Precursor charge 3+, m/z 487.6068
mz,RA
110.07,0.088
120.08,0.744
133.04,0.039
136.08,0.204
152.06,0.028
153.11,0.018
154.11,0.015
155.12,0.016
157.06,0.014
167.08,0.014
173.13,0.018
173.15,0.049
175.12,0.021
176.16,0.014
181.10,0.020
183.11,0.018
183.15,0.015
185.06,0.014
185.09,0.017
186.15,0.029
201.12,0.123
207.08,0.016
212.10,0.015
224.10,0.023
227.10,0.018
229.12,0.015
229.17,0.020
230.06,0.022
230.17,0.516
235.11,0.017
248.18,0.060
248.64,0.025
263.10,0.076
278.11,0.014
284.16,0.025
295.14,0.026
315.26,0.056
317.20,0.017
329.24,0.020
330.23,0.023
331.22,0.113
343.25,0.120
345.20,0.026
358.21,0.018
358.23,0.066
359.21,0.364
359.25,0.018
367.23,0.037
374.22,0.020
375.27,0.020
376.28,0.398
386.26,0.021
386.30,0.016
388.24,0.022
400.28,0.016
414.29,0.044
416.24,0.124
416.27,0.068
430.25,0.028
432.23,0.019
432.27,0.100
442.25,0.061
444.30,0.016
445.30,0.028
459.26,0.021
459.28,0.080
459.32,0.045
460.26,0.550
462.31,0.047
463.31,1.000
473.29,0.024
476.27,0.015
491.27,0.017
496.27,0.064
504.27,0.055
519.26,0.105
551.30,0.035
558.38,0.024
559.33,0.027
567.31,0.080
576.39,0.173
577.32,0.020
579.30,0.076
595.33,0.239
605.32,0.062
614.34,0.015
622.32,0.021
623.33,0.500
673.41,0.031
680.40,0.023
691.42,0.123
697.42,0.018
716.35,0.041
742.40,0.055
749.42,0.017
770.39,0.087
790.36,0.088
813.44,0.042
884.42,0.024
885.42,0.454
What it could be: {"(tmt)-ETYFN(deam)LSK(tmt)": 0.99}
Modifications: a TMT 6/10/11-plex tag on the N-terminus, deamidation on N5 and a TMT 6/10/11-plex tag on K8
Molecular formula: C62[13C]8H107N11[15N]2O20
Calculated monoisotopic mass: 1459.7964 Da
Backbone bonds with an ion: 7 of 7
Protein match: Protein Z-dependent protease inhibitor (Serpina10, Q8R121)
Location: 180-187
Observed mass: 1459.799 Da
Order not shown by the fragments: none
What each peak is: Imm-F (120.08), Imm-Y (136.08), int. LS-CO (173.13), int. LS-H2O (183.11), int. LS (201.12), int. N(deam)L (229.12), tag ion (230.17), int. FN(deam)-CO (235.11), int. FN(deam) (263.10), a1 (331.22), b1 (359.21), y1-NH3 (359.25), y1 (376.28), a2 (432.27), b2-H2O (442.25), y2-H2O (445.30), b2 (460.26), y2 (463.31), y3-H2O (558.38), y3 (576.39), a3 (595.33), b3-H2O (605.32), b3 (623.33), y4-H2O (673.41), y4 (691.42), a4 (742.40), b4 (770.39), b5 (885.42)

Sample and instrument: The sample was taken from Mus musculus. Islet proteins digested, TMT labeled, sequential TiO2 enrichment of phosphopeptides and formerly sialylated N-linked glycopeptides; LC-MS/MS on Orbitrap Fusion Lumos and Q Exactive HF. Conditions of this sample: strain: C57BL/6J; material: pancreatic islets.